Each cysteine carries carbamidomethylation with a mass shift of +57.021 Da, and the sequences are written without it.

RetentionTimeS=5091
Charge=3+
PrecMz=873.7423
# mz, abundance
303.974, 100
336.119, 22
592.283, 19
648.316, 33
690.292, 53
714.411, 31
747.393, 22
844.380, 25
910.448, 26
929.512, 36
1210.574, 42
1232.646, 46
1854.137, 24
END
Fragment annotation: 648.316 = y5 | 747.393 = y6 +V | 910.448 = y7 +Y | 1210.574 = y10 +NGE | 929.512 = b9
Possible peptides:
#1 ILQSSTEIGYDAMNGEYVNMVER	0.60
Neutral mass: 2618.205 Da

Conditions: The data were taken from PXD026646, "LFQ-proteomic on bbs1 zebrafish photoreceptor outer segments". The specimen is from Danio rerio. Sample conditions: material: photoreceptor outer segments (retina); genotype: bbs1 knockout; time: adult, 5 months; extract: sucrose gradient enriched outer segments. The peptides result from digestion with trypsin. Precursors were fragmented using HCD; instrument: Q Exactive HF.